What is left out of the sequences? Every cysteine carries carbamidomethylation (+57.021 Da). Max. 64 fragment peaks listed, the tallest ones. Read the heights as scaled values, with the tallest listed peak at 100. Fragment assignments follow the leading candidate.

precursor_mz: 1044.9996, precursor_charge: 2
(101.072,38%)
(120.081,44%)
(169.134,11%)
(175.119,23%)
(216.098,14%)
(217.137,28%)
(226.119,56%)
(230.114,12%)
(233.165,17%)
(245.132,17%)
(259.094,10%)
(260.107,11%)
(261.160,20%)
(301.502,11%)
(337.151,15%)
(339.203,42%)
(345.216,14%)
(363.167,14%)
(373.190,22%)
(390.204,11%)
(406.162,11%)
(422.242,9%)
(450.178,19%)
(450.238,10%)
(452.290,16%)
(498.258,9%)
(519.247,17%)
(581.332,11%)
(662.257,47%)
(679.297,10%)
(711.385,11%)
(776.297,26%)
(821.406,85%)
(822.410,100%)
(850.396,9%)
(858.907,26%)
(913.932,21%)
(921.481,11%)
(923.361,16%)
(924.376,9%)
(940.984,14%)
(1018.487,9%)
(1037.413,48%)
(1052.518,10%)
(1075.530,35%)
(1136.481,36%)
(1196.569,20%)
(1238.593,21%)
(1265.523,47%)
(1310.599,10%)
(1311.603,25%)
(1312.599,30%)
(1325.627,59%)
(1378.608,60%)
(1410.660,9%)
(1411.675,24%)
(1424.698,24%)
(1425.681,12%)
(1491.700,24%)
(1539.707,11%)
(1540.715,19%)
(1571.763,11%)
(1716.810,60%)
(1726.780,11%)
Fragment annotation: immonium Q (101.072) | immonium F (120.081) | y(1) (175.119) | a(2) (217.137) | b(2) (245.132) | int(PQI) (339.203) | b(3) (373.190) | y(3) (450.178) | int(PQIL) (452.290) | int(PQILE) (581.332) | y(5) (662.257) | b(6) (711.385) | y(6) (776.297) | y(14)-NH3^2 (850.396) | y(14)^2 (858.907) | y(15)-H2O^2 (913.932) | y(7) (923.361) | y(8) (1037.413) | y(9) (1136.481) | y(10) (1265.523) | y(11) (1378.608) | y(12) (1491.700) | y(14) (1716.810)
Peptide: IMQPQILEVNFNPDCDR
Chance of being right: 99%
Alternative assignments: -
Mods: only the fixed ones | Chemical formula: C89H141N25O29S2 | Explained intensity: 45% | Stretches of unproven order: I1-M2, P4-Q5, P13-D14, C15-D16
Probably mixed in: NTFWEVDGSMVPPEWHR [z=2] - b(2) (216.098) | b(3) (363.167) | y(3) (498.258) | y(6) (821.406) | y(11) (1310.599)

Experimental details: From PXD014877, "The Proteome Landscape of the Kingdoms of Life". Recorded for this sample: organism: Gallus gallus; fraction: high-pH fraction 7. The protease here was trypsin. The measurements used Q Exactive as the mass spectrometer and HCD for fragmentation.